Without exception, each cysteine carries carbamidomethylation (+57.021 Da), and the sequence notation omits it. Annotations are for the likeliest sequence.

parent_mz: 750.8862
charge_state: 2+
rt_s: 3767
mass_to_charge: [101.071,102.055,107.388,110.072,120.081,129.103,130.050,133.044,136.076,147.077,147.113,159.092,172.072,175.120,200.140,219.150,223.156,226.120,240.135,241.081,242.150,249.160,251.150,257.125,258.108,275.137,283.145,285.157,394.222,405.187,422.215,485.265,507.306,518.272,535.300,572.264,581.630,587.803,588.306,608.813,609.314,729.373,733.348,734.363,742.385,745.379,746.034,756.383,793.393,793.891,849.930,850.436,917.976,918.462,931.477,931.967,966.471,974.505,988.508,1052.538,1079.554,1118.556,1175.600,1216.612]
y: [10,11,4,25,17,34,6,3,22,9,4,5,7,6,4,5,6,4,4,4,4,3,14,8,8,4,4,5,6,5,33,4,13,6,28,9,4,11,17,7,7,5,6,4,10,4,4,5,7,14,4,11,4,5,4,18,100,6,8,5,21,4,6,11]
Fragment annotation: y1 +R (175.120), y8 (966.471), y9 +L (1079.554), y10 +H (1216.612), y10(2+) (608.813), b2 +NG (172.072), b3 +L (285.157), b4 +H (422.215), b5 +L (535.300), b4-NH3 (405.187), b5-NH3 (518.272), a4 (394.222), a5 (507.306), LH-CO internal (223.156), LH internal (251.150), imm(H) (110.072), imm(Y) (136.076), y10(2+) iso1 (609.314)
Hits:
#1 NGLHLPSYSPYPR, strong, 90%
Mods: none; Molecular formula: C69H101N19O19; Calculated monoisotopic mass: 1499.7521 Da; Error: +3.8 ppm; Intensity explained: 49%; Backbone bonds with an ion: 5 of 12; Measured neutral mass: 1499.758 Da; Residues whose order the peaks leave open: N1-G2, P6-P12

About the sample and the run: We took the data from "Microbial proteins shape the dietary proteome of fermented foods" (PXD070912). Bead-beating lysis in 5% SDS, S-Trap digestion with trypsin, 1 µg peptides on 75 cm PepMap C18 nanoLC, 140 min gradient, Orbitrap Exploris 480 DDA top-15. Conditions of this sample: material: tempeh; extract: SDS lysate, S-Trap tryptic peptides. Protein digestion was performed with trypsin. Spectra were recorded on Orbitrap Exploris 480 using HCD fragmentation.